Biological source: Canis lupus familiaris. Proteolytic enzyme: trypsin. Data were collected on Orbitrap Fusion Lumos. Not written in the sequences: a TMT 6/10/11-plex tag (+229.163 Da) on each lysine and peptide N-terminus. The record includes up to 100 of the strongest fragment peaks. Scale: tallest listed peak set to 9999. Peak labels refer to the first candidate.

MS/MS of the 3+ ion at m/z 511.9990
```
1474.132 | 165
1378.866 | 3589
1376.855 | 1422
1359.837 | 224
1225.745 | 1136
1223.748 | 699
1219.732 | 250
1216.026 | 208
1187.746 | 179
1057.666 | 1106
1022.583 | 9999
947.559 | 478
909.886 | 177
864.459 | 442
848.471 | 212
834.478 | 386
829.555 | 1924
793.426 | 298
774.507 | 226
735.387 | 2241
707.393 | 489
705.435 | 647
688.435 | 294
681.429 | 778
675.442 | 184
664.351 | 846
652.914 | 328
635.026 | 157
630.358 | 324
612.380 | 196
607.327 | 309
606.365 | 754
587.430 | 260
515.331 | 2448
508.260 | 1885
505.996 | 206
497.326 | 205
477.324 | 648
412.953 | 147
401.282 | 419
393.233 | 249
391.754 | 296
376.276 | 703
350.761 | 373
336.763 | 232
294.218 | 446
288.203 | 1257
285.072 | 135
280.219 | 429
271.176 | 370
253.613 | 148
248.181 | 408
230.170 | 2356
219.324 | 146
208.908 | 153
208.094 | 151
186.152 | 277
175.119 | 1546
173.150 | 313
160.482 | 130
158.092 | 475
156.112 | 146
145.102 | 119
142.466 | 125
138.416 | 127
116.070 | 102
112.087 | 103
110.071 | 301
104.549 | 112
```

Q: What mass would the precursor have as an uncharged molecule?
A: 1532.975 Da [(m/z − 1.00728) × 3].

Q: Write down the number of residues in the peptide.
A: The peptide is 7 residues long.

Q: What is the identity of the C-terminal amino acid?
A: Lysine [K].

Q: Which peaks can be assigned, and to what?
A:
  376.276 y1 +K
  477.324 y2 +T
  606.365 y3 +E
  705.435 y4 +V
  834.478 y5 +E
  947.559 y6 +L
  587.430 b1 +K
  294.218 b1 2+
  350.761 b2 2+ +L
  829.555 b3 +E
  1057.666 b5 +VE
  505.996 parent-H2O 3+
  230.170 intact tag

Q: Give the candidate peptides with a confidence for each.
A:
- KLEVETK | 99%